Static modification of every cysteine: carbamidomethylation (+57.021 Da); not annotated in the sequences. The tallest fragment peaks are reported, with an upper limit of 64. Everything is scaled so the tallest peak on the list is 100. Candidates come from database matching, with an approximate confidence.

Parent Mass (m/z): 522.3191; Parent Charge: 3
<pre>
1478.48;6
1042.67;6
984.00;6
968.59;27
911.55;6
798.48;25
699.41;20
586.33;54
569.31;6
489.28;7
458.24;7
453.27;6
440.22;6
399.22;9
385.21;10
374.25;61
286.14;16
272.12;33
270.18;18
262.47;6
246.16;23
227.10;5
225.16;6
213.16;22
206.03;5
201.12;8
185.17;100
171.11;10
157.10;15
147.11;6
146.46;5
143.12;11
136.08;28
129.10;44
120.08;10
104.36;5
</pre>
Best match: VIGVDLGLVIPDARK (very high)
Modified residues: none | Molecular formula: C71H125N19O20 | Calculated mass: 1563.9348 Da | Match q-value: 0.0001 | Source protein: UvrABC system protein A (uvrA2, Q0K0W6) | Species: Cupriavidus necator | Observed mass: 1563.935 Da | Order not fixed by the main ion series: V1-I2, V4-L6, G7-L8, A13-R14
Fragment assignments: 129.10 = y1-H2O, 143.12 = internal-IG-CO, 147.11 = y1, 157.10 = internal-GV, 171.11 = internal-IG, 185.17 = a2, 213.16 = b2, 270.18 = b3, 272.12 = internal-GVD, 286.14 = internal-DLG, 374.25 = y3, 385.21 = internal-IGVD, 399.22 = internal-DLGL, 489.28 = y4, 569.31 = y5-NH3, 586.33 = y5, 699.41 = y6, 798.48 = y7, 968.59 = y9

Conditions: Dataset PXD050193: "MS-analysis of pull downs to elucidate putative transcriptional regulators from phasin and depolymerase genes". The origin of the sample is Cupriavidus necator H16. The sample: strain: Re2058/pCB113 (derived from H16); material: promoter pull-down eluate from crude protein extract; medium: mineral salts medium with canola oil and urea; treatment: promoter DNA pull-down. The digest was prepared with trypsin. These spectra were measured on Q Exactive HF. Peaks come from MaxQuant's processed lists, in which most multiply charged fragments are given as 1+.